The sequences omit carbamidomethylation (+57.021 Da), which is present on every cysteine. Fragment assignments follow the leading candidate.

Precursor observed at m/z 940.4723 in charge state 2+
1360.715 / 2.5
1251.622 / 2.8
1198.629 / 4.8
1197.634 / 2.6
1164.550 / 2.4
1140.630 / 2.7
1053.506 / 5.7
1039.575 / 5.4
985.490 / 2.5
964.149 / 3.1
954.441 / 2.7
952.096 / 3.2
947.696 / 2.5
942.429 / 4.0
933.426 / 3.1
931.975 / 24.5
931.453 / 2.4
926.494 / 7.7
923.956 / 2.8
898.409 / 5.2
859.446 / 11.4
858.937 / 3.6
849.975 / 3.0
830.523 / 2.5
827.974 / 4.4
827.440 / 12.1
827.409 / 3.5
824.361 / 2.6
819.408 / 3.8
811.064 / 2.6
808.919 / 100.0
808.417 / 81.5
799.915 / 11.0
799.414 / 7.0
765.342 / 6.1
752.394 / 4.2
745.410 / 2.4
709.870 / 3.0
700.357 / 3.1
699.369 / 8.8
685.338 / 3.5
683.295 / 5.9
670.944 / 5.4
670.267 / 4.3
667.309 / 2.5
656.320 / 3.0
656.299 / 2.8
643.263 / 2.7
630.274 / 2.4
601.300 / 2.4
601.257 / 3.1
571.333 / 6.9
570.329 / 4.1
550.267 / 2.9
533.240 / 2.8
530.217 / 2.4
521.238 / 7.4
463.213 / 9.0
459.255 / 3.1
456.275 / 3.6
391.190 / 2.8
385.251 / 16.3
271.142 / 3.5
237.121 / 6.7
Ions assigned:
| m/z | ion |
|---|---|
| 385.251 | y3 |
| 570.329 | y6 |
| 699.369 | y7 |
| 926.494 | y9 |
| 1039.575 | y10 |
| 1140.630 | y11 |
| 1197.634 | y12 |
| 1360.715 | y13 |
| 808.417 | y16^2 |
| 858.937 | y17^2 |
| 463.213 | b4 |
| 683.295 | b6 |
| 954.441 | b9 |
| 1053.506 | b10 |
| 700.357 | y14-H2O^2 |
| 799.414 | y16-H2O^2 |
| 1164.550 | b11-NH3 |
| 237.121 | a2 |
| 931.453 | parent-H2O^2 |
| 799.915 | y16-H2O^2 iso1 |
| 808.919 | y16^2 iso1 |
Best candidate: YTPTGYGTLVQEGGAPIR [0.99]
Monoisotopic mass: 1878.9476 Da
Error: -9.3 ppm
Backbone bonds with an ion: 12 of 17
Precursor neutral mass: 1878.930 Da
Stretches of unproven order: P3-T4, G13-A15, P16-R18

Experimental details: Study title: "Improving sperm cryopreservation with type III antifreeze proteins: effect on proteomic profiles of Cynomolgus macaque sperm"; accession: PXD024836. Enzymatic digestion was performed using trypsin. Instrument used: timsTOF Pro.